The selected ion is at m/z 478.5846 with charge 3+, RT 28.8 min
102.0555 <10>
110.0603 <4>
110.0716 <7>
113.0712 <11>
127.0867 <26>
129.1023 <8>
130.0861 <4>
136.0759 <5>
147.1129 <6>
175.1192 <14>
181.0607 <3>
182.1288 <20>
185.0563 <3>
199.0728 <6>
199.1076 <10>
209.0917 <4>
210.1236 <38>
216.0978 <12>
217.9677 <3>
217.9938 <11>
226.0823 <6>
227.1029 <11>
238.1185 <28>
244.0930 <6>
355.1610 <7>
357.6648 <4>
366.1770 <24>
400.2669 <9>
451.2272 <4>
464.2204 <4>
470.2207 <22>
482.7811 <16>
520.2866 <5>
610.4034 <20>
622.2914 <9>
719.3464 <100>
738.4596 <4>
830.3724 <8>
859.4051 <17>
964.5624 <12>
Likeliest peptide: NEPEPEQPIPRK
Confidence: near certain, 99%
PTMs: none; Precursor mass error: +0.6 ppm; Share of listed intensity explained: 22%; Cleavages seen: 6 of 11; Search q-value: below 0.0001; Protein: Serine/threonine-protein kinase BRSK2 (Brsk2, Q69Z98); Protein positions: 276-287; Taxon: Mus musculus; Observed mass: 1432.732 Da; Order taken from the database: N1-E2, P3-E4, P5-E6, P8-I9, P10-R11
Fragment annotation:
102.0555 <10> (E immonium)
110.0603 <4> (?)
110.0716 <7> (?)
113.0712 <11> (?)
127.0867 <26> (?)
129.1023 <8> (y1-H2O)
130.0861 <4> (y1-NH3)
136.0759 <5> (?)
147.1129 <6> (y1)
175.1192 <14> (?)
181.0607 <3> (?)
182.1288 <20> (?)
185.0563 <3> (?)
199.0728 <6> (?)
199.1076 <10> (?)
209.0917 <4> (?)
210.1236 <38> (?)
216.0978 <12> (a2)
217.9677 <3> (?)
217.9938 <11> (?)
226.0823 <6> (b2-H2O)
227.1029 <11> (?)
238.1185 <28> (?)
244.0930 <6> (b2)
355.1610 <7> (?)
357.6648 <4> (?)
366.1770 <24> (?)
400.2669 <9> (y3)
451.2272 <4> (?)
464.2204 <4> (?)
470.2207 <22> (?)
482.7811 <16> (y8++)
520.2866 <5> (?)
610.4034 <20> (y5)
622.2914 <9> (?)
719.3464 <100> (?)
738.4596 <4> (y6)
830.3724 <8> (?)
859.4051 <17> (?)
964.5624 <12> (y8)

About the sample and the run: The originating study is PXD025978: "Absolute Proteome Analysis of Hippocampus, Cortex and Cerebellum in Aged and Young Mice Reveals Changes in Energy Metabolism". The sample is from Mus musculus. Recorded for this sample: strain: C57BL/10J; extract: SDS lysate, MED FASP LysC and trypsin digest. The protease used was trypsin. Mass spectrometer Q Exactive HF, fragmentation HCD.